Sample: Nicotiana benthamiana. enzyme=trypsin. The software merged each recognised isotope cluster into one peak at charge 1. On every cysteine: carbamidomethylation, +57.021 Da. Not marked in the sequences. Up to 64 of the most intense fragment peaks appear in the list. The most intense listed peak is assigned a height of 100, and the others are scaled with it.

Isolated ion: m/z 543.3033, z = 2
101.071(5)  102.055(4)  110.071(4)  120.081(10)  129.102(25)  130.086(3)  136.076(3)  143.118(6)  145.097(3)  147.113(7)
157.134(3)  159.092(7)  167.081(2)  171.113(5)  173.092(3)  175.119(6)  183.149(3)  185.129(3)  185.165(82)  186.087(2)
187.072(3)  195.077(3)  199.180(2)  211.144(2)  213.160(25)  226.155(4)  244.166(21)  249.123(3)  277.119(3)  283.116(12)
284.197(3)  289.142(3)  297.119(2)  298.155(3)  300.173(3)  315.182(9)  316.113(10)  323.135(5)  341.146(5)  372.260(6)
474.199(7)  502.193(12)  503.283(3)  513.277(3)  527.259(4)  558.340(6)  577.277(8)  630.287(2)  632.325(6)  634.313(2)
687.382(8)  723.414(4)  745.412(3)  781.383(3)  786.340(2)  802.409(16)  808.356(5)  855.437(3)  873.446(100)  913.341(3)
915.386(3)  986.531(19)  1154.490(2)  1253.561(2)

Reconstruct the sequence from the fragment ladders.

Precursor m/z = 543.3033, charge = 2+, neutral mass = 1084.592 Da.

y series, read from the C-terminus, beginning at water plus a proton (19.018):
y1 147.113: +128.095 = K
y2 244.166: +97.053 = P
y3 372.260: +128.094 = K
y4 558.340: +186.080 = W
y5 687.382: +129.042 = E
y6 802.409: +115.027 = D
y7 873.446: +71.037 = A
y8 986.531: +113.085 = L/I
Gap from the last y ion to MH+: 99.07 = V

b ions, from the N-terminus, starting at a proton (1.007):
b2 213.160: +212.153 = possibly L/I + V
b3 284.197: +71.037 = A

matched_peptide = VIADEWKPK; calculated_mass = 1084.592 Da. The mass differences alone cannot distinguish L from I.

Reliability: high
Matched peaks: 102.055 Imm-E, 129.102 y(1)-H2O, 130.086 y(1)-NH3, 147.113 y(1), 157.134 int(IA-CO), 159.092 Imm-W, 185.129 int(IA), 185.165 a(2), 187.072 int(AD), 213.160 b(2), 226.155 y(2)-H2O, 244.166 y(2), 284.197 b(3), 315.182 int(WK), 316.113 int(ADE), 372.260 y(3), 502.193 int(ADEW), 558.340 y(4), 687.382 y(5), 802.409 y(6), 855.437 y(7)-H2O, 873.446 y(7), 986.531 y(8)